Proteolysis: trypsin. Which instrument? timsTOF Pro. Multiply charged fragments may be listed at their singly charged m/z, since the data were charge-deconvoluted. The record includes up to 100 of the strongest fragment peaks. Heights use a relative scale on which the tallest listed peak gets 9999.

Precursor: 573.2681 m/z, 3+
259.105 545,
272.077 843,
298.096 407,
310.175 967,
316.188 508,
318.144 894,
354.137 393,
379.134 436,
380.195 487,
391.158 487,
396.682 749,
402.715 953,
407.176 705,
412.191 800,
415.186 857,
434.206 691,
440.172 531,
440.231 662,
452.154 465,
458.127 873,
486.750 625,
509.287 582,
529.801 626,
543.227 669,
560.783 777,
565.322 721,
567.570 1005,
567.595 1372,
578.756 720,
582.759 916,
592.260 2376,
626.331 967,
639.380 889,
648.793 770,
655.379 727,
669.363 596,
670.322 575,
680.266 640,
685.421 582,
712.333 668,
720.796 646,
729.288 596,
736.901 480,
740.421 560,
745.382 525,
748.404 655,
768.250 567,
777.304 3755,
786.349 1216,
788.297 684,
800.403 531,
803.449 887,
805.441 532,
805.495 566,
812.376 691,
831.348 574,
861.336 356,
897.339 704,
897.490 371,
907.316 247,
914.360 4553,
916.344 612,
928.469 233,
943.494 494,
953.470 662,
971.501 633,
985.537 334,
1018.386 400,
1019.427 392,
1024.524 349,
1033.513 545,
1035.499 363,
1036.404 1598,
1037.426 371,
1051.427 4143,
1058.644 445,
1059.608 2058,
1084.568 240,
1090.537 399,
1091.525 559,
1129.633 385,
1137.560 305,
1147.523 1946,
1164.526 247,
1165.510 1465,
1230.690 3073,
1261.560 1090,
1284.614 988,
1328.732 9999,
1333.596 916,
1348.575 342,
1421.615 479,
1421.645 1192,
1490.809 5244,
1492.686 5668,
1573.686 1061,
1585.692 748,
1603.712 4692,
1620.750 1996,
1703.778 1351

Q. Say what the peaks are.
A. 310.175 y2; 777.304 y5; 914.360 y6; 1051.427 y7; 1164.526 y8; 582.759 y8²⁺; 1421.645 y11; 1492.686 y12; 1620.750 y13; 402.715 b8²⁺; 1261.560 b11; 786.349 b13²⁺; 897.339 y6-NH3; 1603.712 y13-NH3; 567.595 prec-NH3³⁺; 458.127 int. HC[Carbamidomethyl]C[Carbamidomethyl]

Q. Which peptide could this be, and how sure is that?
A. PQASGLLHHC[Carbamidomethyl]C[Carbamidomethyl]FYK
Est. probability: 99%

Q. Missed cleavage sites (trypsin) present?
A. It has none.

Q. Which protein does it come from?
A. Amine oxidase [copper-containing] 3 (Aoc3, O70423), residues 189 to 202.

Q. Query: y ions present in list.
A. y2, y5, y6, y7, y8, y11, y12 and y13.